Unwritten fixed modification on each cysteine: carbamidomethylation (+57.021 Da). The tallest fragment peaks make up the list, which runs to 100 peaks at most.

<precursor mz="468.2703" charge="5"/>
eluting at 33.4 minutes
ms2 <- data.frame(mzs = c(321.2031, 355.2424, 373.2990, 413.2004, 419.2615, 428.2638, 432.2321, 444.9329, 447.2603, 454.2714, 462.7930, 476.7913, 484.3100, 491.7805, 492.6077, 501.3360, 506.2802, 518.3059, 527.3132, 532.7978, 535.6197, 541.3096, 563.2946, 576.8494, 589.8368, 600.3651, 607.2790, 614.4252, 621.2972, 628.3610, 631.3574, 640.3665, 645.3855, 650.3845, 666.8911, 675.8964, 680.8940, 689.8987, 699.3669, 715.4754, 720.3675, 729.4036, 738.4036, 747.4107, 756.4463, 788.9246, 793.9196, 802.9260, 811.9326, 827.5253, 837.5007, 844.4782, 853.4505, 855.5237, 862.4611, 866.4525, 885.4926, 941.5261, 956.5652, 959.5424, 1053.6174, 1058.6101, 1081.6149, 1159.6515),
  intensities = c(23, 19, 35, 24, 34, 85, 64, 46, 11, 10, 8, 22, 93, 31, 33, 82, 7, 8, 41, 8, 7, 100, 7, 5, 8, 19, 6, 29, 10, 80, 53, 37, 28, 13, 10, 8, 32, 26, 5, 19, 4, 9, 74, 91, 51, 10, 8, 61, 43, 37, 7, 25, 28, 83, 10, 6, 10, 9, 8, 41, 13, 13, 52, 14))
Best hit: RFQPVKVPEPTVDETIQILK (99%)
Molecular formula: C107H177N27O31
Explained intensity: 77%
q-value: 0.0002
From protein: Chaperone protein ClpC1, chloroplastic (CLPC1, Q9FI56)
Precursor neutral mass: 2336.315 Da
Marked peaks: 413.2004 = internal PTVD, 419.2615 = b7-18(2+), 428.2638 = b7(2+), 432.2321 = b3, 476.7913 = b8(2+), 484.3100 = y4-17, 501.3360 = y4, 532.7978 = b9-17(2+), 541.3096 = b9(2+), 589.8368 = b10(2+), 600.3651 = a5, 614.4252 = y5, 628.3610 = b5, 631.3574 = b11-18(2+), 640.3665 = b11(2+), 650.3845 = internal PVKVPE, 680.8940 = b12-18(2+), 689.8987 = b12(2+), 715.4754 = y6, 738.4036 = b13-18(2+), 747.4107 = b13(2+), 756.4463 = b6, 802.9260 = b14-18(2+), 811.9326 = b14(2+), 827.5253 = a7, 837.5007 = b7-18, 853.4505 = b15-18(2+), 855.5237 = b7, 862.4611 = b15(2+), 941.5261 = y8-18, 959.5424 = y8, 1053.6174 = a9, 1058.6101 = y9, 1081.6149 = b9, 1159.6515 = y10

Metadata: This sample is of Arabidopsis thaliana origin. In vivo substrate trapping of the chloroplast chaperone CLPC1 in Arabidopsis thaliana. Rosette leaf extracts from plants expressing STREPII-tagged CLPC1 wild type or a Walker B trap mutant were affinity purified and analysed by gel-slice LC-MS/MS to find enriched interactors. Sample details: material: rosette leaf, StrepTactin affinity eluate. The proteins underwent trypsin digestion. Mass spectrometer: Q Exactive.